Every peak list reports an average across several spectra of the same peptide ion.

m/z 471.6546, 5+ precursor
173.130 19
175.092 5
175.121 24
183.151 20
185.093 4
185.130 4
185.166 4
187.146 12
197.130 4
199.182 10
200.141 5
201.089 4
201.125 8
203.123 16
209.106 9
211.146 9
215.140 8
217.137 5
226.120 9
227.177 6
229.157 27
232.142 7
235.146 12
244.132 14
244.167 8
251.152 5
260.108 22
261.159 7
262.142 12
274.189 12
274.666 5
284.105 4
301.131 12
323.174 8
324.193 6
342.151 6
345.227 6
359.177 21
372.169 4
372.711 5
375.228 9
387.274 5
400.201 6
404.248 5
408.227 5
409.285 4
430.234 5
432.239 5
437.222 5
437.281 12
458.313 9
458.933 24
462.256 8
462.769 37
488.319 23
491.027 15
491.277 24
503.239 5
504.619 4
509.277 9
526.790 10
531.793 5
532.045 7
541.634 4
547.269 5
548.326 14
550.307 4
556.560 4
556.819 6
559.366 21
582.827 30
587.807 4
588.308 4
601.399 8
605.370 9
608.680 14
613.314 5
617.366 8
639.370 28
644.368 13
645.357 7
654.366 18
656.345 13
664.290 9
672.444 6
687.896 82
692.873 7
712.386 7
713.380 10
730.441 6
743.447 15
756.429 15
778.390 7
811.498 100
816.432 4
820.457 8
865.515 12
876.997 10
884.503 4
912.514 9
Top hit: MVYHALQHPLYRDIETIVR
Chance of being right: 99%
Other possibilities: none close
Modifications: none
Elemental formula: C107H168N30O28S
Monoisotopic mass: 2353.2365 Da
Share of listed intensity explained: 29%
Bond coverage: 13 of 18
Order not shown by the fragments: M1-Y3, Y11-I14
Fragment assignments: y1 = 175.121, a2 = 203.123, y2 = 274.189, YHA internal = 372.169, y3 = 387.274, VYH internal = 400.201, y11^3 = 458.933, y4 = 488.319, y12^3 = 504.619, y9^2 = 582.827, y15^3 = 608.680, y5 = 617.366, y10^2 = 639.370, y16^3 = 654.366, y11^2 = 687.896, y12^2 = 756.429, y13^2 = 820.457, y14^2 = 876.997, y15^2 = 912.514

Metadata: The origin of the sample is Escherichia coli. The spectra were recorded with HCD fragmentation.